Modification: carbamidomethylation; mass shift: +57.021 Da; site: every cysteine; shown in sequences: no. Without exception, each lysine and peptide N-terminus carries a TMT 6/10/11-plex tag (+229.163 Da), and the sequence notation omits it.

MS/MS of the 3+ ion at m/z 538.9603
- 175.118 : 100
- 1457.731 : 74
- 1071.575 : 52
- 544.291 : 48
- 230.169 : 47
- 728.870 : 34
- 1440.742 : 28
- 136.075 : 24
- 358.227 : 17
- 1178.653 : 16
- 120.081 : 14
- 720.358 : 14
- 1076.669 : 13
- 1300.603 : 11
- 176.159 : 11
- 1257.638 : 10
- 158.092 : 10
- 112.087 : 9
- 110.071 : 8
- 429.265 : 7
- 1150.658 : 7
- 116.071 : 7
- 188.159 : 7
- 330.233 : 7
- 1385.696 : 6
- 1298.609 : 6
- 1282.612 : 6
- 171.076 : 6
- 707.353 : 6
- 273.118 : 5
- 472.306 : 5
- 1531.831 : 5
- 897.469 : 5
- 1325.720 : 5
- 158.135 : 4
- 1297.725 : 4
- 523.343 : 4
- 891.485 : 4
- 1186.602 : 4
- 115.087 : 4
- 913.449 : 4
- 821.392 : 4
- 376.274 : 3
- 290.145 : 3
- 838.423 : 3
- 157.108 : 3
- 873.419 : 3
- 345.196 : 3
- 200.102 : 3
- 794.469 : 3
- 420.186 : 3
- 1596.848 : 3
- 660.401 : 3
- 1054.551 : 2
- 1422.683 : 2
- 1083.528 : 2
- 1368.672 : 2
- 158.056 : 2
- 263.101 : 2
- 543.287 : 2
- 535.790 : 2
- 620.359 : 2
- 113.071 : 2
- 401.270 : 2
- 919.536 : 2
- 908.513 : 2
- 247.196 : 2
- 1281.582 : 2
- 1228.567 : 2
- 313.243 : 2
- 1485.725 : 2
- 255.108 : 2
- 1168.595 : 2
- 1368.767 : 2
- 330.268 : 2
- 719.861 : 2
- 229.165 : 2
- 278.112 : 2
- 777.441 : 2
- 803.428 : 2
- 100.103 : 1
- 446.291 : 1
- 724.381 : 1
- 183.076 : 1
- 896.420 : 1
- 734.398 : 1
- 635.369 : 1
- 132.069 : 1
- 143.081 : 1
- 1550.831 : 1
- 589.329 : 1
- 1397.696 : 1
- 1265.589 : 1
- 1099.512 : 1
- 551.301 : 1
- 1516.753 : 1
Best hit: QADYNKFDR (confidence 0.99)
Precursor mass error: +1.4 ppm; Intensity explained: 60%; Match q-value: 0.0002; Taxon: Nematostella vectensis; Neutral mass: 1613.859 Da
Peaks accounted for:
112.087	R-NH3 immonium
120.081	F immonium
136.075	Y immonium
157.108	y1-H2O
158.092	y1-NH3
175.118	y1
230.169	cleaved tag
263.101	FD internal
273.118	y2-NH3
278.112	YN internal
290.145	y2
330.233	a1
358.227	b1
401.270	a2
420.186	y3-NH3
429.265	b2
472.306	NK internal
544.291	b3
620.359	KFD internal
635.369	YNK internal
707.353	b4
734.398	NKFD internal
777.441	y4-NH3
794.469	y4
821.392	b5
891.485	y5-NH3
908.513	y5
1054.551	y6-NH3
1071.575	y6
1150.658	a6
1168.595	y7-H2O
1178.653	b6
1186.602	y7
1257.638	y8
1297.725	a7
1325.720	b7
1440.742	b8

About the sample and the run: The biological material was derived from Nematostella vectensis. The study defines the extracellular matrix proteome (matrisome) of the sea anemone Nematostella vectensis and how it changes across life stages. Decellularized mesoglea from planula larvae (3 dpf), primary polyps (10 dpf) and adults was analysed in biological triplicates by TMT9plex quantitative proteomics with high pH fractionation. Cleavage enzyme: trypsin. Which instrument? Q Exactive.